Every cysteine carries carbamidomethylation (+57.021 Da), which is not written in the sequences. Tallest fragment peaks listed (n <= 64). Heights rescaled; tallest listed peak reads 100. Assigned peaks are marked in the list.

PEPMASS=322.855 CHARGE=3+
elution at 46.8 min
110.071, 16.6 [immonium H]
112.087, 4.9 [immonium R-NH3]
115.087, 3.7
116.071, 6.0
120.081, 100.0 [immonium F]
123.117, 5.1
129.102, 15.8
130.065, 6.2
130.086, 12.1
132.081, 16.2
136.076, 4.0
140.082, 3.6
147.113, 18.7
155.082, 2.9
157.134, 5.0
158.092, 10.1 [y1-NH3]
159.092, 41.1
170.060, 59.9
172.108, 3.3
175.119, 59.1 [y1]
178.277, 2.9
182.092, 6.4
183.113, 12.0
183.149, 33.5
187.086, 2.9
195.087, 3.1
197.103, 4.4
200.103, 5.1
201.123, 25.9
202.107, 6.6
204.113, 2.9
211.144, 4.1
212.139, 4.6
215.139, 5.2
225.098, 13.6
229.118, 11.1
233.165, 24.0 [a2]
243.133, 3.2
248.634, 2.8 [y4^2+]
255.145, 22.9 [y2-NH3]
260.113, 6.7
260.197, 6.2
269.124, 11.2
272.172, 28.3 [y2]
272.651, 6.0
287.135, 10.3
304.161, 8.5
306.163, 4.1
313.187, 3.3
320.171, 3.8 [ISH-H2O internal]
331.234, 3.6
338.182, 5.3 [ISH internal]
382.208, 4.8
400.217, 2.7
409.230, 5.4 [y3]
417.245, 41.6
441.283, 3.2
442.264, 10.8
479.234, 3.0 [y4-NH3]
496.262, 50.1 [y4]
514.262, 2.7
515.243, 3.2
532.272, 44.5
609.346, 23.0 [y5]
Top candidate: FLPISHPR
Confidence: very high, 99%
Modifications: none
Formula: C46H71N13O10
Theoretical neutral mass: 965.5447 Da
Bond coverage: 5 of 7
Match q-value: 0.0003
Protein: Protein RRP5 homolog (Pdcd11, Q6NS46)
Location: 1114-1121
Organism: Mus musculus
Measured neutral mass: 965.543 Da
Residues whose order the peaks leave open: F1-P3

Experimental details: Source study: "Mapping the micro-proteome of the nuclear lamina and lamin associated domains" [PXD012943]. The sample was obtained from Mus musculus. The proteins underwent trypsin digestion. Fragmentation by HCD; spectra measured on LTQ Orbitrap.